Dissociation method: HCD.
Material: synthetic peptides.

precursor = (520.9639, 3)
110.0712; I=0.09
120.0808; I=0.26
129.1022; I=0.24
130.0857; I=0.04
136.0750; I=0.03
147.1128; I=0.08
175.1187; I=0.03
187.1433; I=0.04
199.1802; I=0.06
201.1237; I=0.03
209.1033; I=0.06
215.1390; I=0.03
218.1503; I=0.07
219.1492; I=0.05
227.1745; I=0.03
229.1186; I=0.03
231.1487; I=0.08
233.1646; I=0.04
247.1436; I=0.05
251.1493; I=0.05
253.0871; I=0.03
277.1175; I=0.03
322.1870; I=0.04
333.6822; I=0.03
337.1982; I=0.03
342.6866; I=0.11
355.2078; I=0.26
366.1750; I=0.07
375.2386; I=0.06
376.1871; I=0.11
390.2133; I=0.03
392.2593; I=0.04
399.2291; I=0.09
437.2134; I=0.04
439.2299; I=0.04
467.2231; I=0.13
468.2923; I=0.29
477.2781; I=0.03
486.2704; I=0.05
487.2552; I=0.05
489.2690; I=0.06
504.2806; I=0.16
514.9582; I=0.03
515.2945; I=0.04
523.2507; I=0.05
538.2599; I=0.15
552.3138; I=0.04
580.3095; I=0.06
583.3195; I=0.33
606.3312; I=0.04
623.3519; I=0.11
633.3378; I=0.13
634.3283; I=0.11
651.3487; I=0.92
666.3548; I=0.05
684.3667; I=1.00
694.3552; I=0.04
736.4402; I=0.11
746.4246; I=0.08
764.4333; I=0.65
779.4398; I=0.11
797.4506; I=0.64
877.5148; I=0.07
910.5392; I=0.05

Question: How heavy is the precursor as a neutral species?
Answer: By the relation M = (m/z − 1.00728) × 3, M is 1559.870 Da.

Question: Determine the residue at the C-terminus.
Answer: Lysine [K].

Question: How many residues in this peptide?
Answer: It has 13 residues.

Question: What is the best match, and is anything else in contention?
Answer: KFVEFILTDIHAK
Estimated confidence: 0.99

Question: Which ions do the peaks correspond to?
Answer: 147.1128 y1, 218.1503 y2, 355.2078 y3, 468.2923 y4, 583.3195 y5, 684.3667 y6, 342.6866 y6(2+), 797.4506 y7, 399.2291 y7(2+), 910.5392 y8, 375.2386 b3, 504.2806 b4, 651.3487 b5, 764.4333 b6, 877.5148 b7, 129.1022 y1-H2O, 130.0857 y1-NH3, 201.1237 y2-NH3, 337.1982 y3-H2O, 666.3548 y6-H2O, 333.6822 y6-H2O(2+), 779.4398 y7-H2O, 486.2704 b4-H2O, 487.2552 b4-NH3, 633.3378 b5-H2O, 634.3283 b5-NH3, 746.4246 b6-H2O, 623.3519 a5, 736.4402 a6, 514.9582 p-H2O(3+), 187.1433 LT-CO internal, 199.1802 IL-CO internal, 209.1033 HA internal, 215.1390 LT internal, 219.1492 FV-CO internal, 227.1745 IL internal, 229.1186 VE internal, 247.1436 FV internal, 251.1493 IH internal, 277.1175 EF internal, 322.1870 IHA internal, 366.1750 DIH internal, 376.1871 FVE internal, 437.2134 DIHA internal, 467.2231 TDIH internal, 489.2690 VEFI internal, 523.2507 FVEF internal, 110.0712 imm H, 120.0808 imm F, 515.2945 p-H2O(3+) 13C

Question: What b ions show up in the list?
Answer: b3, b4, b5, b6 and b7.

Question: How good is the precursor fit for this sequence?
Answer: With a calculated m/z of 520.9643, the error comes to -0.8 ppm.